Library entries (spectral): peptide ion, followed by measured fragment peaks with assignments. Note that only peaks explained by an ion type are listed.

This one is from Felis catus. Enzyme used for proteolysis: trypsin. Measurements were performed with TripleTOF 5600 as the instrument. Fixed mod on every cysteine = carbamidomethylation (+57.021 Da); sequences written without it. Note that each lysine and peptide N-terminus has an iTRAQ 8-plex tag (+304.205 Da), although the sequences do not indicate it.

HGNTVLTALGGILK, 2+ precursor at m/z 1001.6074
1. 414.2814 -- 1988 (a1)
2. 442.2679 -- 9533 (b1)
3. 451.3127 -- 10000 (y1)
4. 499.2866 -- 2764 (b2)
5. 564.3984 -- 5467 (y2)
6. 613.3387 -- 2920 (b3)
7. 663.3722 -- 2391 (b11^2)
8. 696.3666 -- 1615 (b4-H2O)
9. 714.3743 -- 2144 (b4)
10. 734.5026 -- 2361 (y4)
11. 791.5347 -- 4254 (y5)
12. 813.4483 -- 4845 (b5)
13. 904.6058 -- 3602 (y6)
14. 926.5270 -- 5312 (b6)
15. 975.6512 -- 2764 (y7)
16. 992.6259 -- 2361 (parent-H2O^2)
17. 1009.5565 -- 2502 (b7-H2O)
18. 1076.6979 -- 2268 (y8)
19. 1189.7859 -- 2361 (y9)
20. 1211.7031 -- 3354 (b9)
21. 1288.8523 -- 1584 (y10)
22. 1325.7516 -- 2639 (b11)
23. 1438.8438 -- 2639 (b12)
Confidence: secure